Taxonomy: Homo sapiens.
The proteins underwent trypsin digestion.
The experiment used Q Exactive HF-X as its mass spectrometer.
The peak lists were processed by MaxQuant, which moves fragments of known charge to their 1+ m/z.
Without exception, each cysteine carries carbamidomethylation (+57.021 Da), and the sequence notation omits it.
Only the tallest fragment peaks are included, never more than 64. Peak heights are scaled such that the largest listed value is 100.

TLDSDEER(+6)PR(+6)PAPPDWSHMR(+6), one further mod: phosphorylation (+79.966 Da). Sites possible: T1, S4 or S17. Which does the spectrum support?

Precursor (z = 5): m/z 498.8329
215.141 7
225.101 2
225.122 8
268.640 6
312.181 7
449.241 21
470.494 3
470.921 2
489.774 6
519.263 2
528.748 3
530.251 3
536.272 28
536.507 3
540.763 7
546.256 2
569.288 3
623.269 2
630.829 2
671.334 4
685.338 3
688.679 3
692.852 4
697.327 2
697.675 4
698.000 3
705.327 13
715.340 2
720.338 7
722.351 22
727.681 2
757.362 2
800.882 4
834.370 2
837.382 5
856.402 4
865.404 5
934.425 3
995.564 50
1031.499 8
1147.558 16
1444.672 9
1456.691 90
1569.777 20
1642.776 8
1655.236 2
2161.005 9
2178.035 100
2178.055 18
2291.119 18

site: S4 | peptide: TLDS(ph)DEER(+6)PR(+6)PAPPDWSHMR(+6). Supporting ion data: b2 at 215.141 and y17 at 2161.005. Fit: S4, not T1. Placement on S4 fits y4 at 536.272, y5 at 722.351 and y8 at 1031.499; placement on S17 does not.

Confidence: 99%
Assignments:
y18-H3PO4 2178.035
y4 536.272
y5 722.351
y3 449.241
y19-H3PO4 2291.119
y5-NH3 705.327
y17 2161.005
y8 1031.499
y3^2 225.122
y2 312.181
b2 215.141
y4^2 268.640
y6 837.382
y7 934.425
internal SH 225.101